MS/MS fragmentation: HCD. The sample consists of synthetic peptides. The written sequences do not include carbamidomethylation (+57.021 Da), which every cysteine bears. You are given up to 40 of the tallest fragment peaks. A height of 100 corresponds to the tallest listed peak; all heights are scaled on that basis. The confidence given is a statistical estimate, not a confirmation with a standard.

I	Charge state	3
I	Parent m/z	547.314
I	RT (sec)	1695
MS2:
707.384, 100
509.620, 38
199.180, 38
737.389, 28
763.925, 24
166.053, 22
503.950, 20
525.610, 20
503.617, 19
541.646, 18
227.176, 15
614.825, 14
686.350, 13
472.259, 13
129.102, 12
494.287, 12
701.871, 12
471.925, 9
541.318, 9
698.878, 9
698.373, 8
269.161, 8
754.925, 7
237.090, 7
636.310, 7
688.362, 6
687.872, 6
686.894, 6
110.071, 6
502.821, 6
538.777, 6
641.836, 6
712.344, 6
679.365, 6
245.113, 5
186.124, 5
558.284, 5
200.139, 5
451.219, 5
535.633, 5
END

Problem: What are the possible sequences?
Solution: {"LLGKITLHQTHEHL": "high"}

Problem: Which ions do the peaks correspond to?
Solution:
y12^2 707.384
y13^3 509.620
a2 199.180
y13^2 763.925
b2 227.176
y10^2 614.825
y12^3 M+1 472.259
y12^3 471.925
y12-NH3^2 698.878
y12-H2O^2 698.373
y2 269.161
b13^2 754.925
y5 636.310
imm(H) 110.071
b9^2 502.821
GK internal 186.124
y9^2 558.284
y7^2 451.219